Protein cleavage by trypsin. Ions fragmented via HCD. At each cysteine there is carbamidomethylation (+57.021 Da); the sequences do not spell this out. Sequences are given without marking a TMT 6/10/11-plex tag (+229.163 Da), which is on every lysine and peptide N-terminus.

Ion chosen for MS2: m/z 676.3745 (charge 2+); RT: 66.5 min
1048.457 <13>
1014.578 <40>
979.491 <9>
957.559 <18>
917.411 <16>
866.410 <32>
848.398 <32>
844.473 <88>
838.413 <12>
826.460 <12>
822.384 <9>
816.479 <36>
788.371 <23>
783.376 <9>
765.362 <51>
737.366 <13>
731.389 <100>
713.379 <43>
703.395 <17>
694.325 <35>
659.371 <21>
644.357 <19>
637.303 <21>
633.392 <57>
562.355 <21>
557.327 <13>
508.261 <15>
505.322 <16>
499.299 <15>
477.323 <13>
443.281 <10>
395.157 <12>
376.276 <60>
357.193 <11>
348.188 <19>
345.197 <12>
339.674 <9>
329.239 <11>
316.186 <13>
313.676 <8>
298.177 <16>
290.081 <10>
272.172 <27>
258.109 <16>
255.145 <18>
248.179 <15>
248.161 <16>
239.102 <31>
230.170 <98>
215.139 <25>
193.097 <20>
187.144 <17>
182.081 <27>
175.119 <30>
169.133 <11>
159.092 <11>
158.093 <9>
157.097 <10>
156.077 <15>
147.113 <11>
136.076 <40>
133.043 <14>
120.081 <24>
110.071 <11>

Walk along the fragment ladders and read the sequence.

From precursor m/z 676.3745 and charge 2+, the neutral mass comes to 1350.734 Da.

b ladder (N-terminus first), start = proton (1.007):
b1 329.239: +328.232 = V with the terminal +229.16
b2 443.281: +114.042 = N
b3 557.327: +114.046 = N
b4 644.357: +87.030 = S
b5 731.389: +87.032 = S
b6 844.473: +113.084 = L/I
b7 957.559: +113.086 = L/I
b8 1014.578: +57.019 = G
Delta mass, final b ion to full peptide (MH+ minus water): 319.15 = possibly R + Y

So far the sequence reads VNNSSLLG(319.15 Da), with masses in place of the unread parts. L is written for L/I.

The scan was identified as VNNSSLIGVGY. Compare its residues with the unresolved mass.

319.15 Da is VGY, whose residues add up to 319.153.
Peptide mass: 1350.735 Da (calculated).

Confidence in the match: 0.99
Assigned peaks: 731.389 -> b5, 230.170 -> cleaved tag, 844.473 -> b6, 713.379 -> b5-H2O, 136.076 -> immonium Y, 1014.578 -> b8, 816.479 -> a6, 239.102 -> y2, 182.081 -> y1, 644.357 -> b4, 957.559 -> b7, 703.395 -> a5, 557.327 -> b3, 826.460 -> b6-H2O, 329.239 -> b1, 443.281 -> b2